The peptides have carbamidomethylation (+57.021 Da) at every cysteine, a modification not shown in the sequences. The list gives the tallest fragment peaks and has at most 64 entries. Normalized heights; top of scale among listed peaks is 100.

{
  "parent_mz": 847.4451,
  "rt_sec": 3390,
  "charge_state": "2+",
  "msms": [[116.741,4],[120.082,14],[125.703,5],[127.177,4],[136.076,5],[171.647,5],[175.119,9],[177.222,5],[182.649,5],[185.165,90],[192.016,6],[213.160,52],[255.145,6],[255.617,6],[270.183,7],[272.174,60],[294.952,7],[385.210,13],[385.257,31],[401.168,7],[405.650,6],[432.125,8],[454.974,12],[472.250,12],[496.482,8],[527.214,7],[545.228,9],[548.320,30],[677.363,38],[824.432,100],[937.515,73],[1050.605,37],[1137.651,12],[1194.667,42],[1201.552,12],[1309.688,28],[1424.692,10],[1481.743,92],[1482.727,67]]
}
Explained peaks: y1 (175.119); y2 (272.174); y3 (385.257); y4 (548.320); y5 (677.363); y6 (824.432); y7 (937.515); y8 (1050.605); y9 (1137.651); y10 (1194.667); y11 (1309.688); y12 (1424.692); y13 (1481.743); b2 (213.160); b3 (270.183); b4 (385.210); y2-NH3 (255.145); a2 (185.165); int LGDD (401.168); imm F (120.082); imm Y (136.076)
Top candidate: VLGDDGSLLFEYLPR - 99%
Modified residues: none; Calculated mass: 1692.8723 Da; Precursor mass error: +2.0 ppm; Explained intensity: 80%; Residues the ladder does not order: V1-L2

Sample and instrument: Source organism: Homo sapiens. The experiment used HCD for fragmentation.